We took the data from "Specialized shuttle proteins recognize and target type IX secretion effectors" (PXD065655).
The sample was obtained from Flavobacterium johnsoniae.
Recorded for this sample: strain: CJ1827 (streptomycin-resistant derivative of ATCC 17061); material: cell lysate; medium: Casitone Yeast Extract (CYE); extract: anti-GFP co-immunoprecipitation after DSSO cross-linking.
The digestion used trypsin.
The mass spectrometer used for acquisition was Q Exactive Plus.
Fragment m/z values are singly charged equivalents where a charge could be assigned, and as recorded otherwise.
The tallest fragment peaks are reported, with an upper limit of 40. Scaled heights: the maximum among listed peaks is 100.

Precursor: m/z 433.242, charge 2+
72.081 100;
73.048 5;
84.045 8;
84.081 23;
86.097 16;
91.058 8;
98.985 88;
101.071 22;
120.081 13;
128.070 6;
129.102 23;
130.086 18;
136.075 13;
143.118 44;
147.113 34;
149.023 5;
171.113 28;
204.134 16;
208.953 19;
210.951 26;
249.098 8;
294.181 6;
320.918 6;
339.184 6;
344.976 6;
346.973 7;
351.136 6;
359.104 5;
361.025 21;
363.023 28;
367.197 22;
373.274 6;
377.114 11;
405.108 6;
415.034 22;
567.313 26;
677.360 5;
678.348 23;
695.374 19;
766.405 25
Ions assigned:
mz,ion
72.081,imm(V)
143.118,a(2)
147.113,y(1)
171.113,b(2)
567.313,y(5)
766.405,y(7)
678.348,y(6)-17
129.102,y(1)-18
84.081,imm(K-17)
101.071,imm(Q)
367.197,y(3)
695.374,y(6)
130.086,y(1)-17
204.134,y(2)
86.097,imm(L/I)
136.075,imm(Y)
84.045,imm(Q-17)
339.184,y(6)-18^2
677.360,y(6)-18
Proposed sequence: VAQSLYGK - confident, 99%
Modifications: none | Chemical formula: C39H64N10O12 | Explained intensity: 60% | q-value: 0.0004 | Observed mass: 864.469 Da | Stretches of unproven order: S4-L5